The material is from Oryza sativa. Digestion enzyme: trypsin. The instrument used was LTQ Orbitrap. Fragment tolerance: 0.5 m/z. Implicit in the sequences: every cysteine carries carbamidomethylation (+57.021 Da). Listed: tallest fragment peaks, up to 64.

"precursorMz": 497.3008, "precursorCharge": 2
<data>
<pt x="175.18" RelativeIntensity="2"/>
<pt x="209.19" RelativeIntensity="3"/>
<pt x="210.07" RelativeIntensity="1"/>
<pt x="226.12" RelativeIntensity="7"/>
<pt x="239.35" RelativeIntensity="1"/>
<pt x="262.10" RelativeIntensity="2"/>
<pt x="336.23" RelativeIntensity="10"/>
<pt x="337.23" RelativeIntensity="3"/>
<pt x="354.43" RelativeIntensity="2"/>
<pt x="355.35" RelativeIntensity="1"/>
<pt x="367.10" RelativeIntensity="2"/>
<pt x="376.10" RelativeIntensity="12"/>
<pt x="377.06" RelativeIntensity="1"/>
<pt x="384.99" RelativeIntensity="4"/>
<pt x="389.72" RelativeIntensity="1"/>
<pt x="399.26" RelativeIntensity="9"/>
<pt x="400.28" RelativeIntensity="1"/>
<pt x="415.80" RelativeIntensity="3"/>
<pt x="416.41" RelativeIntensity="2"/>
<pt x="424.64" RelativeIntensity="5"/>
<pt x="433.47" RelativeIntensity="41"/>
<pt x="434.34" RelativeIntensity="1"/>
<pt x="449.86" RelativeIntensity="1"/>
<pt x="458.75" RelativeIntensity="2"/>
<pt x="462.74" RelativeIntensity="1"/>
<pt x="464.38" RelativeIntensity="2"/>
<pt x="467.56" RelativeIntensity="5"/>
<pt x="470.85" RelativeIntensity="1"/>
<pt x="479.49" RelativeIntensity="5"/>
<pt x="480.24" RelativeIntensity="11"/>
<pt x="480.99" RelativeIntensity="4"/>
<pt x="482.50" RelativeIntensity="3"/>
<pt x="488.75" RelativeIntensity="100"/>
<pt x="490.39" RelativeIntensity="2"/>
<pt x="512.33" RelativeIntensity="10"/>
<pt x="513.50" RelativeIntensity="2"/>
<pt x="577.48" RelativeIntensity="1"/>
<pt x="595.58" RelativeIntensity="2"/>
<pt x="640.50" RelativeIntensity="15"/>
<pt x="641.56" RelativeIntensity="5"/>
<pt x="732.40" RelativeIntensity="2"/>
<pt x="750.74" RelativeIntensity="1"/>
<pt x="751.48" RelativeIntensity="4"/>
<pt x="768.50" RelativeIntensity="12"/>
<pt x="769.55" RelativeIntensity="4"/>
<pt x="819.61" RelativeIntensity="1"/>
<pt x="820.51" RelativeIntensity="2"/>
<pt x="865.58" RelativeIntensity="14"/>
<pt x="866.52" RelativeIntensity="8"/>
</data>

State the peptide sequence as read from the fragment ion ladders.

The neutral mass calculated from the precursor m/z 497.3008 and charge 2+ is 992.587 Da.

y fragments, read from the C-terminus, starting with one water and one proton (19.018):
y1 175.18: +156.16 = R
y3 399.26: +224.08 = a gap that fits H + S (order open)
y4 512.33: +113.07 = L/I
y5 640.50: +128.17 = K/Q
y6 768.50: +128.00 = K/Q
y7 865.58: +97.08 = P
From the last y ion to the whole peptide (MH+): 128.01 = K/Q

b ions, from the N-terminus, starting at a proton (1.007):
b2 226.12: +225.11 = a gap that fits K/Q + P (order open)
b3 354.43: +128.31 = K/Q
b4 482.50: +128.07 = K/Q

Reading, N- to C-terminus: (K/Q)P(K/Q)(K/Q)L[224.08 Da]R (unresolved stretches are given as masses). L is written for L/I.

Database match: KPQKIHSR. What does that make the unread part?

224.08 Da is HS, whose residues add up to 224.091.
Total: 992.588 Da calculated, 992.587 Da from the precursor.

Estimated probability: 0.99
Peak labels: 175.18 [y1]; 209.19 [b2-NH3]; 226.12 [b2]; 336.23 [b3-H2O]; 354.43 [b3]; 384.99 [y6^2]; 399.26 [y3]; 400.28 [y3 isotope]; 433.47 [y7^2]; 482.50 [b4]; 488.75 [parent-H2O^2]; 512.33 [y4]; 513.50 [y4 isotope]; 640.50 [y5]; 641.56 [y5 isotope]; 751.48 [y6-NH3]; 768.50 [y6]; 769.55 [y6 isotope]; 865.58 [y7]; 866.52 [y7 isotope]